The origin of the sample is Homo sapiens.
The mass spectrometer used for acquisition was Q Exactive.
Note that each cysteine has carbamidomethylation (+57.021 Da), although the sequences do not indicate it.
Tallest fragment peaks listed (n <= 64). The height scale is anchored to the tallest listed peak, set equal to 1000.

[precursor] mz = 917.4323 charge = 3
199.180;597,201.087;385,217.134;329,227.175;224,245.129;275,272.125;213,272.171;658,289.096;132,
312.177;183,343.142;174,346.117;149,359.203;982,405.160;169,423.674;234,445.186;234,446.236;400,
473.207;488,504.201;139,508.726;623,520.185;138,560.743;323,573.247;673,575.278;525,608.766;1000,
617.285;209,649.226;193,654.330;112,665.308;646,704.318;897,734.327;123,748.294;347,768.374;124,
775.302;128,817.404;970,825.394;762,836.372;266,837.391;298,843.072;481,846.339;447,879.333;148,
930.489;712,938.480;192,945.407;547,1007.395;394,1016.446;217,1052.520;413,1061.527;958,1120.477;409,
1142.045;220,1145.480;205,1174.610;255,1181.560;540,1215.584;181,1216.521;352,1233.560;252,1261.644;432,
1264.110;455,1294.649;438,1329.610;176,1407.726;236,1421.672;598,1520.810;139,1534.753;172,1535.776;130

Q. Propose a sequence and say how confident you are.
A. CQGVSDQAVAEALCSIMLLEESSPR
ID confidence: 99%

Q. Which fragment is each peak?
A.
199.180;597 internal LL-CO,201.087;385 internal AE,217.134;329 internal IM-CO,227.175;224 internal LL,245.129;275 internal IM,272.125;213 internal AEA,272.171;658 y2+,289.096;132 b2+,
312.177;183 unknown,343.142;174 unknown,346.117;149 b3+,359.203;982 y3+,405.160;169 unknown,423.674;234 unknown,445.186;234 b4+,446.236;400 y4+,
473.207;488 unknown,504.201;139 unknown,508.726;623 unknown,520.185;138 unknown,560.743;323 unknown,573.247;673 unknown,575.278;525 y5+,608.766;1000 unknown,
617.285;209 unknown,649.226;193 unknown,654.330;112 unknown,665.308;646 unknown,704.318;897 y6+,734.327;123 unknown,748.294;347 unknown,768.374;124 unknown,
775.302;128 b7+,817.404;970 y7+,825.394;762 unknown,836.372;266 unknown,837.391;298 unknown,843.072;481 unknown,846.339;447 b8+,879.333;148 unknown,
930.489;712 y8+,938.480;192 unknown,945.407;547 b9+,1007.395;394 unknown,1016.446;217 b10+,1052.520;413 y19++,1061.527;958 y9+,1120.477;409 unknown,
1142.045;220 unknown,1145.480;205 b11+,1174.610;255 y10+,1181.560;540 unknown,1215.584;181 unknown,1216.521;352 b12+,1233.560;252 unknown,1261.644;432 y11+,
1264.110;455 unknown,1294.649;438 unknown,1329.610;176 b13+,1407.726;236 unknown,1421.672;598 y12+,1520.810;139 unknown,1534.753;172 y13+,1535.776;130 y13+ M+1

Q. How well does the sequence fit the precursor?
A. Referenced to the computed m/z of 917.4313, the error is +1.1 ppm.